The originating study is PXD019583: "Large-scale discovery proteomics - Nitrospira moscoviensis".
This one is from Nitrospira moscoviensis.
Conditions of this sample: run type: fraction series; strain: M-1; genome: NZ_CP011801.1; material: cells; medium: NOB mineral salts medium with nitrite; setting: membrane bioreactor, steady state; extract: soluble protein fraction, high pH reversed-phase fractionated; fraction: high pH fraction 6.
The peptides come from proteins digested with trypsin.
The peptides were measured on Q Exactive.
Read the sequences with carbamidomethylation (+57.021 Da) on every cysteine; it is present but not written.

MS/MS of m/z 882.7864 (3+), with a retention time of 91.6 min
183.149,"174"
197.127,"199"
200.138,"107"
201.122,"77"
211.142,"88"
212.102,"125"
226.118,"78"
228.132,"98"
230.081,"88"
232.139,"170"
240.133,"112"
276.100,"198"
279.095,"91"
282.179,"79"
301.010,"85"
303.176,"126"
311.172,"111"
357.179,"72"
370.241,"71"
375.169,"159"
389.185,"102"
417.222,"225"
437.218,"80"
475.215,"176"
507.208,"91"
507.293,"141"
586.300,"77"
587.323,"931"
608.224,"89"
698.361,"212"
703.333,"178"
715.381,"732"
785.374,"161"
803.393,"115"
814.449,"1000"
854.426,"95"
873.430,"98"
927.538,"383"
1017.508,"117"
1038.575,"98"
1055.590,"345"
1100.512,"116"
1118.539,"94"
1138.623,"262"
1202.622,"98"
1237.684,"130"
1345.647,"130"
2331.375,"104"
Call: EAKPVYDLDSVQVM(ox)QLVQGLNAGR
Chance of being right: 0.99
PTMs: oxidation on M14
Elemental formula: C114H188N32O38S
Share of listed intensity explained: 77%
Bonds covered: 12 of 23
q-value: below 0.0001
From protein: Methylenetetrahydrofolate reductase (metF, A0A0K2G846)
Measured neutral mass: 2645.337 Da
Explained peaks: 232.139 [y2] | 303.176 [y3] | 417.222 [y4] | 587.323 [y6] | 715.381 [y7] | 814.449 [y8] | 927.538 [y9] | 1055.590 [y10] | 1202.622 [y11] | 803.393 [b7] | 1118.539 [b10] | 1345.647 [b12] | 698.361 [y7-NH3] | 1038.575 [y10-NH3] | 1138.623 [y11-CH4SO] | 311.172 [b3-H2O] | 507.293 [b5-H2O] | 785.374 [b7-H2O] | 1100.512 [b10-H2O] | 197.127 [int PV] | 200.138 [int AK] | 228.132 [int VQ] | 276.100 [int M(ox)Q] | 279.095 [int YD] | 375.169 [int QVM(ox)] | 389.185 [int M(ox)QL] | 475.215 [int PVYD] | 507.208 [int YDLD]